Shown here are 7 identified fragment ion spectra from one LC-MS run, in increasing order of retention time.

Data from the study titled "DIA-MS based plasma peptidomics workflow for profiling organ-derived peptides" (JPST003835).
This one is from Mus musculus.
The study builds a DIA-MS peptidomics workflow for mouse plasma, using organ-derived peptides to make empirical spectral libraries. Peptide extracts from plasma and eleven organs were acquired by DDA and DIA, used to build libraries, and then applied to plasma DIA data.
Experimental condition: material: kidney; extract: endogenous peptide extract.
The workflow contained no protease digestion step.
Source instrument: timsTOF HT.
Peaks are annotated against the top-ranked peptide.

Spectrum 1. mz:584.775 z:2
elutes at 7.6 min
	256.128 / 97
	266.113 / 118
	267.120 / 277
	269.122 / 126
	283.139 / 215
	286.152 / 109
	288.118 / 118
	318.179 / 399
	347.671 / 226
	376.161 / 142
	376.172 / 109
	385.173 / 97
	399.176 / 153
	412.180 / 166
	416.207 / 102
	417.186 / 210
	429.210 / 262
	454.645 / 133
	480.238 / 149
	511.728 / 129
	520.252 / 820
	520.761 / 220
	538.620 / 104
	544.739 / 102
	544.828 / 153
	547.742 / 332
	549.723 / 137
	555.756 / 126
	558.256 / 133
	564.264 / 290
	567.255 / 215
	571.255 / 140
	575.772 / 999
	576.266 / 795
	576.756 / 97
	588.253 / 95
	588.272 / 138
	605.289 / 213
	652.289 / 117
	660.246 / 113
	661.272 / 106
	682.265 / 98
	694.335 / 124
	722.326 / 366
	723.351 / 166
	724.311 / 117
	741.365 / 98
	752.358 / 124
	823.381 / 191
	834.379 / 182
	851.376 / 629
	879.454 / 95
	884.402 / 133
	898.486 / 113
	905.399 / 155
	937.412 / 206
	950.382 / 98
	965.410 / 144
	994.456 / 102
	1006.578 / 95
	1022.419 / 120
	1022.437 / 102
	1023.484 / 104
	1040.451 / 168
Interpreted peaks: b2-NH3 (269.122); b2 (286.152); internal SAE (288.118); y3 (318.179); b3-H2O (399.176); b3 (417.186); y4-H2O (429.210); b9++ (511.728); y9++ (520.252); b4 (564.264); prec-H2O++ (575.772); prec-NH3++ (576.266); y6-NH3 (588.272); y6 (605.289); a6 (694.335); b6 (722.326); y7 (752.358); a7 (823.381); b7 (851.376); b8 (965.410); b9 (1022.437)
Proposed peptide: ERMFSAENGK
ID confidence: 0.99
PTMs: none; Formula: C48H77N15O17S; Theoretical neutral mass: 1167.5343 Da; Intensity explained: 51%; Bond coverage: 8 of 9; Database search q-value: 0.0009; Source protein: Transaldolase (Taldo1, Q93092); Order not shown by the fragments: S5-A6

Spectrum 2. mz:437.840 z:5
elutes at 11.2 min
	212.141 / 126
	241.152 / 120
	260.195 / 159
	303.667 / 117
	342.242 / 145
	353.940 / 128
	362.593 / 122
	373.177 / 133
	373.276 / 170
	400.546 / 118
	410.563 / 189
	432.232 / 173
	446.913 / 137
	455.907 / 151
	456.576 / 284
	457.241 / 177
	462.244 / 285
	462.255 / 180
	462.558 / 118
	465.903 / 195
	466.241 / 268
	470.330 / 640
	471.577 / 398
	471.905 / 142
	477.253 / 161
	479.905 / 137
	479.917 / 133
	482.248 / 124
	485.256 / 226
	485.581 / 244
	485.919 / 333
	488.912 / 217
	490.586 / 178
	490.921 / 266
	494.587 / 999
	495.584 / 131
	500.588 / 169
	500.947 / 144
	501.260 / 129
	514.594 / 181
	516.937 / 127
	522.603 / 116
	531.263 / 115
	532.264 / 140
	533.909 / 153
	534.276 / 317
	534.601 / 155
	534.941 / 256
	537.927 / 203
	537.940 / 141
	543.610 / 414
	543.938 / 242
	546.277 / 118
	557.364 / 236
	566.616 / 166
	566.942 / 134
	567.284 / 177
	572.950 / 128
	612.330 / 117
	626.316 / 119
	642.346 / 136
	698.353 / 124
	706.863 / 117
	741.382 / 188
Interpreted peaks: y2 (260.195); y3 (373.276); y4 (470.330); b13+++ (471.577); b14+++ (500.588); y5 (557.364); b13-NH3++ (698.353); b13++ (706.863)
Proposed peptide: [+42.0106]-MRRGERRVAGGSGSESPLLK
ID confidence: 0.90
PTMs: acetylation on the N-terminus; Formula: C89H157N33O29S; Theoretical neutral mass: 2184.1546 Da; Intensity explained: 16%; Bond coverage: 6 of 19; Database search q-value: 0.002; Source protein: Phosphatidylserine synthase 2 (Ptdss2, Q9Z1X2); Order not shown by the fragments: M1-G13, L19-K20

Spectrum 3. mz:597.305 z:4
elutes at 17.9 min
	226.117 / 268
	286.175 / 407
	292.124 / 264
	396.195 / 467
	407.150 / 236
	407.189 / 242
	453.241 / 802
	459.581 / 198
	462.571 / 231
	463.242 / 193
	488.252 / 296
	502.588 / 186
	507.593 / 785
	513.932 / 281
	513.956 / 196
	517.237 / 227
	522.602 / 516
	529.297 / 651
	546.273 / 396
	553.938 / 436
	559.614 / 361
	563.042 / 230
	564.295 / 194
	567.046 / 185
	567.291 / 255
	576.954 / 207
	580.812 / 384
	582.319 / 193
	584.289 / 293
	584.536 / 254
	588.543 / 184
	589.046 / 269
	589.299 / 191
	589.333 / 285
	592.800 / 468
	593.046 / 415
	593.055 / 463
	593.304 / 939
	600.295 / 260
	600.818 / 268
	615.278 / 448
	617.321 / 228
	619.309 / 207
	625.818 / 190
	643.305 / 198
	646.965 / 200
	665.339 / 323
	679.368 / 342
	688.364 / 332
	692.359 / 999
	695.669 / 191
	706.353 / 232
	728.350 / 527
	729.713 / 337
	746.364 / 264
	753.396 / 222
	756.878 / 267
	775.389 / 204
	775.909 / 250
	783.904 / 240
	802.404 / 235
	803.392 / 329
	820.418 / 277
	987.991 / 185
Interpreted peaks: y3 (286.175); b4-H2O (396.195); internal YDK (407.189); b9++ (488.252); y5 (529.297); b11++ (580.812); prec-H2O++++ (592.800); prec-NH3++++ (593.046); prec-H2O++++ M+1 (593.055); prec-H2O++++ M+2 (593.304); b6-H2O (600.295); y6 (692.359); y12++ (706.353); b7-H2O (728.350); b7 (746.364); y13++ (756.878); y7-H2O (802.404); y7-NH3 (803.392); y7 (820.418)
Proposed peptide: EAGRFGQKTGKGWYQYDKPLG
ID confidence: 0.90
PTMs: none; Formula: C109H160N30O31; Theoretical neutral mass: 2385.1866 Da; Intensity explained: 39%; Bond coverage: 8 of 20; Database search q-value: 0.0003; Source protein: Peroxisomal bifunctional enzyme (Ehhadh, Q9DBM2); Order not shown by the fragments: E1-Q7, G10-K11, G12-Y14, D17-K18, P19-G21

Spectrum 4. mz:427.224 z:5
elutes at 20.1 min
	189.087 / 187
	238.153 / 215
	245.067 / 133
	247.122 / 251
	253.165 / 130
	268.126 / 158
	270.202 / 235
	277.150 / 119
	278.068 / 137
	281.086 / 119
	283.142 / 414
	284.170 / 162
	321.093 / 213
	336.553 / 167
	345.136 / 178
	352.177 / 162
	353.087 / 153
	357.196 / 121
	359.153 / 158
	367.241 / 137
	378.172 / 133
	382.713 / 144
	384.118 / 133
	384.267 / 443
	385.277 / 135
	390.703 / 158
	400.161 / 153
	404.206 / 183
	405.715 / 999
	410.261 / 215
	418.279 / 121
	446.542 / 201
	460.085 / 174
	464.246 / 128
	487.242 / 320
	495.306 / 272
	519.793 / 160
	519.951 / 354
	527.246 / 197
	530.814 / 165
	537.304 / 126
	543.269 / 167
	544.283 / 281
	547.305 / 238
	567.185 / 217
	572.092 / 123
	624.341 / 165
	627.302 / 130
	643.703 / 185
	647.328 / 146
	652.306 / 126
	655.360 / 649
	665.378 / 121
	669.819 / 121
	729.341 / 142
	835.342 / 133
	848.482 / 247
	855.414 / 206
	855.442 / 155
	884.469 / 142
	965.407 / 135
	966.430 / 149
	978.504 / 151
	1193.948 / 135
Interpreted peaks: b2-NH3 (253.165); y2 (284.170); b3 (367.241); y7++ (405.715); y8++ (487.242); b4 (495.306); b6-H2O (665.378)
Proposed peptide: RIPQSTLSEFYPRDSAKH
ID confidence: 0.90
PTMs: none; Formula: C94H146N28O29; Theoretical neutral mass: 2131.0811 Da; Intensity explained: 17%; Bond coverage: 5 of 17; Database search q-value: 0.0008; Source protein: V-type proton ATPase subunit B, brain isoform (Atp6v1b2, P62814); Order not shown by the fragments: R1-P3, S5-F10, P12-A16, K17-H18

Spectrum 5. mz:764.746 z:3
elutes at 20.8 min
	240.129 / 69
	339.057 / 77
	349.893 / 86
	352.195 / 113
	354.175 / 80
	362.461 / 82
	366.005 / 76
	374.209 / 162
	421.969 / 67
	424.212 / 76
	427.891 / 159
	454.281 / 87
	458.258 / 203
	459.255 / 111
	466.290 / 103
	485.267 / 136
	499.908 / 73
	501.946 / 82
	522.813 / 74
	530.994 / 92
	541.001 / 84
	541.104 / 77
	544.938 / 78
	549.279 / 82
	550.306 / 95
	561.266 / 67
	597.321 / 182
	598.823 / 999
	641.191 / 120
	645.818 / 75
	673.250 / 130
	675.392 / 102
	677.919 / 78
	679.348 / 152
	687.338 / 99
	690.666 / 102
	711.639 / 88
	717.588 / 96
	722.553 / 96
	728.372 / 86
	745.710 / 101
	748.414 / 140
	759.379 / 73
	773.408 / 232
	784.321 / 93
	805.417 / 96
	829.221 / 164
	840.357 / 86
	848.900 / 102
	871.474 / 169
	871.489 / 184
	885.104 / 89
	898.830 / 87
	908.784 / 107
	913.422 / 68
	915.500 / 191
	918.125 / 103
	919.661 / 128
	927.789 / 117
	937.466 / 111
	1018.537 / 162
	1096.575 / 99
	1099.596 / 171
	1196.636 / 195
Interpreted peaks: b7++ (352.195); y7++ (374.209); y9++ (458.258); b12++ (597.321); y12++ (598.823); b16++ (773.408); b9 (871.474); y9 (915.500); b11 (1096.575); y11 (1099.596); y12 (1196.636)
Proposed peptide: TRPPGPPPAPQPPSPAPSPPPRP
ID confidence: 0.90
PTMs: none; Formula: C105H162N30O28; Theoretical neutral mass: 2291.2175 Da; Intensity explained: 34%; Bond coverage: 6 of 22; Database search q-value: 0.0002; Source protein: Proline-rich AKT1 substrate 1 (Akt1s1, Q9D1F4); Order not shown by the fragments: T1-P7, P8-A9, P10-Q11, P13-S14, P15-A16, P17-P23

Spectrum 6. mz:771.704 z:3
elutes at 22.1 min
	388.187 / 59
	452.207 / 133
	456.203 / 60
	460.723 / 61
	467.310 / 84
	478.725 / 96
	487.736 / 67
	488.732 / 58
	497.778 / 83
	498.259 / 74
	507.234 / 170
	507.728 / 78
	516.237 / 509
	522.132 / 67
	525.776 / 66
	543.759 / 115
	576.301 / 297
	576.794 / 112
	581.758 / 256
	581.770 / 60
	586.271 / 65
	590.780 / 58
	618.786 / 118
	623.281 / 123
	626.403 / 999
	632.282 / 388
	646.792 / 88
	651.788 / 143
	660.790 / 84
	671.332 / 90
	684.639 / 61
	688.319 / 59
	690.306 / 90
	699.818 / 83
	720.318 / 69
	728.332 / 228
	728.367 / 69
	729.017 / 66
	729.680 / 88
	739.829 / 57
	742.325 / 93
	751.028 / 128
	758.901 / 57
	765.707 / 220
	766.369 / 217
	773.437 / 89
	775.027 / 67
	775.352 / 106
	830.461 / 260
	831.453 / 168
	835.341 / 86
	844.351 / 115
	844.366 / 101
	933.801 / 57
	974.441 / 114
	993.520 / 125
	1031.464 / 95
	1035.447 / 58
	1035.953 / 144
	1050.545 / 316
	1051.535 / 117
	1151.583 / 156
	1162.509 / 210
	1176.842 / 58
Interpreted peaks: b8++ (388.187); b9++ (452.207); b10-H2O++ (478.725); b10++ (487.736); b11-H2O++ (507.234); b11-NH3++ (507.728); b11++ (516.237); y9++ (525.776); y10++ (576.301); b12++ (581.758); b13-H2O++ (623.281); y5 (626.403); b13++ (632.282); b14-H2O++ (651.788); b14++ (660.790); b7 (688.319); b15++ (742.325); prec-H2O+++ (765.707); y6 (773.437); b8 (775.352); y7 (830.461); b17-H2O++ (835.341); b17++ (844.351); b10 (974.441); y8 (993.520); b11 (1031.464); y9 (1050.545); y10 (1151.583); b12 (1162.509)
Proposed peptide: MGTNRGASQAGMTGYGM[+15.9949]PRQIL
ID confidence: 0.99
PTMs: oxidation on M17; Formula: C94H157N31O31S3; Theoretical neutral mass: 2312.0824 Da; Intensity explained: 63%; Bond coverage: 11 of 21; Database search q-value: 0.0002; Source protein: Transgelin-2 (Tagln2, Q9WVA4); Order not shown by the fragments: M1-A7, P18-L22

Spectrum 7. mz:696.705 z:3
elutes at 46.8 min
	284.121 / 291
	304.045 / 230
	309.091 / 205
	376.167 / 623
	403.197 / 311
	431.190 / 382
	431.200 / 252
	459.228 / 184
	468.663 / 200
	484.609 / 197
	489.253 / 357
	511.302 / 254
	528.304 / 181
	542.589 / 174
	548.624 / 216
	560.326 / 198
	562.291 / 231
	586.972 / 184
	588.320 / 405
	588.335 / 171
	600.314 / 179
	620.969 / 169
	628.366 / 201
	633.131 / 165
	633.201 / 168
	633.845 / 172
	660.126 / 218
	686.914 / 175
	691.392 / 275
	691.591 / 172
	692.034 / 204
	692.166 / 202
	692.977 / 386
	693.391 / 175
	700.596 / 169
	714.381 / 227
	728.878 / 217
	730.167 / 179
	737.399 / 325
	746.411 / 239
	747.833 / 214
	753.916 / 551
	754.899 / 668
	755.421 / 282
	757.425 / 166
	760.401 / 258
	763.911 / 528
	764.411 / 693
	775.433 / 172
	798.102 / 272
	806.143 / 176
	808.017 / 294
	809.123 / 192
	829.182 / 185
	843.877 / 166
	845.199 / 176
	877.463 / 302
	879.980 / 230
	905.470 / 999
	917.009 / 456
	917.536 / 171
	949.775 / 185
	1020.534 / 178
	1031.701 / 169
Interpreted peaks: b3 (376.167); internal PEGF (431.190); b4 (489.253); internal PRASV (511.302); a5 (560.326); y5 (562.291); b5 (588.320); b13++ (714.381); b14-H2O++ (754.899); b14++ (763.911); b14++ M+1 (764.411); b17++ (905.470)
Proposed peptide: PMFIVNTNVPRASVPEGFL
ID confidence: 0.90
PTMs: none; Formula: C96H150N24O26S; Theoretical neutral mass: 2087.0874 Da; Intensity explained: 32%; Bond coverage: 6 of 18; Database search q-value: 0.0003; Source protein: Macrophage migration inhibitory factor (Mif, P34884); Order not shown by the fragments: P1-F3, N6-S13, P15-G17, F18-L19